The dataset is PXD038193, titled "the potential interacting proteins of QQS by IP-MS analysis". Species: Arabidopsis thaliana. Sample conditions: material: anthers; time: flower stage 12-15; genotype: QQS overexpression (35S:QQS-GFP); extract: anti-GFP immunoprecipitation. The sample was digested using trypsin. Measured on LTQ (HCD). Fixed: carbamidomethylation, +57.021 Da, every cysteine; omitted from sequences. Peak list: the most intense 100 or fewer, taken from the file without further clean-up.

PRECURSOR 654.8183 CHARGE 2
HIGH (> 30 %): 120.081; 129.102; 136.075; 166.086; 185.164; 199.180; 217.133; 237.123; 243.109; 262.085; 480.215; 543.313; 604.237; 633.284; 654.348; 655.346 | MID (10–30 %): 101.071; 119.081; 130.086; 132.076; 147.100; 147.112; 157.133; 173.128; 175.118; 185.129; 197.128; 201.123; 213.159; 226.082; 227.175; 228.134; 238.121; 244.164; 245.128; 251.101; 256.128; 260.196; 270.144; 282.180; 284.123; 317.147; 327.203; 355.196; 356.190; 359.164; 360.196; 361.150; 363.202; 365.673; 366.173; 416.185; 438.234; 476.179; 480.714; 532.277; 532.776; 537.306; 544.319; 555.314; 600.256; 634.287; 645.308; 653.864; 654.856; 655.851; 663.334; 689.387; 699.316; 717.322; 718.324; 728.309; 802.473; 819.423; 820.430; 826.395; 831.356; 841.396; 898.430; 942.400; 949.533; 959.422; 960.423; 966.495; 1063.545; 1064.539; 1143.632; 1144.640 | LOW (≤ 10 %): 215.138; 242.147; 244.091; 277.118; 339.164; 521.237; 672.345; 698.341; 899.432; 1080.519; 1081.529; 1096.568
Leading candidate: TCVDQLNQIAF
Assignment confidence: 99%
Modifications: only the fixed ones
Molecular formula: C56H89N15O19S
Share of listed intensity explained: 25%
Cleavages seen: 9 of 10
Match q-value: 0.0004
Peak labels:
| m/z | ion |
|---|---|
| 166.086 | y1 |
| 237.123 | y2 |
| 262.085 | b2 |
| 361.150 | b3 |
| 476.179 | b4 |
| 604.237 | b5 |
| 717.322 | b6 |
| 831.356 | b7 |
| 959.422 | b8 |
| 699.316 | b6-H2O |
| 942.400 | b8-NH3 |
| 356.190 | internal QLN |
| 101.071 | imm. Q |
| 120.081 | imm. F |
| 718.324 | b6+i |
| 960.423 | b8+i |